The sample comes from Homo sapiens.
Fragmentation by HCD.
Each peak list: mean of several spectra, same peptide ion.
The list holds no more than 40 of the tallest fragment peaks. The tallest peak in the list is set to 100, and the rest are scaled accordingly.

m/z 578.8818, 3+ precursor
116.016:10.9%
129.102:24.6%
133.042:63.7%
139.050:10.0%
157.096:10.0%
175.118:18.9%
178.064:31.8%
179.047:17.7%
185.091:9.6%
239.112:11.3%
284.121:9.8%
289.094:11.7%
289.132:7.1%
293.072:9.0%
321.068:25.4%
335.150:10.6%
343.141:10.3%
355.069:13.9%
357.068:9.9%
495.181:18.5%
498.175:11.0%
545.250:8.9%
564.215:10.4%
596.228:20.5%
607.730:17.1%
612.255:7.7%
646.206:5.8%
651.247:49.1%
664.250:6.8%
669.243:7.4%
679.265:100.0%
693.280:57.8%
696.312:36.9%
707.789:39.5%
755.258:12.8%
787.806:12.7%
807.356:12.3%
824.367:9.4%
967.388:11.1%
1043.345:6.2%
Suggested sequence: C[+57.0215]C[+57.0215]ISSC[+57.0215]C[+57.0215]KPSC[+57.0215]C[+57.0215]R, 99%
Modified residues: carbamidomethylation on C1, carbamidomethylation on C2, carbamidomethylation on C6, carbamidomethylation on C7, carbamidomethylation on C11 and carbamidomethylation on C12; Chemical formula: C62H107N23O23S6; Share of listed intensity explained: 55%; Bonds covered: 11 of 12; Protein match: Keratin-associated protein 4-3 (KRTAP4-3, Q9BYR4)
Fragment ions:
116.016:10.9% [none]
129.102:24.6% [none]
133.042:63.7% [a_1]
139.050:10.0% [none]
157.096:10.0% [int PS-CO]
175.118:18.9% [y_1]
178.064:31.8% [none]
179.047:17.7% [none]
185.091:9.6% [int PS]
239.112:11.3% [none]
284.121:9.8% [none]
289.094:11.7% [none]
289.132:7.1% [int C[+57.0215]K]
293.072:9.0% [a_2]
321.068:25.4% [b_2]
335.150:10.6% [y_2]
343.141:10.3% [none]
355.069:13.9% [none]
357.068:9.9% [none]
495.181:18.5% [y_3]
498.175:11.0% [none]
545.250:8.9% [none]
564.215:10.4% [y_8++]
596.228:20.5% [none]
607.730:17.1% [y_9++]
612.255:7.7% [none]
646.206:5.8% [none]
651.247:49.1% [y_10++]
664.250:6.8% [none]
669.243:7.4% [none]
679.265:100.0% [y_5]
693.280:57.8% [none]
696.312:36.9% [none]
707.789:39.5% [y_11++]
755.258:12.8% [none]
787.806:12.7% [y_12++]
807.356:12.3% [y_6]
824.367:9.4% [none]
967.388:11.1% [y_7]
1043.345:6.2% [none]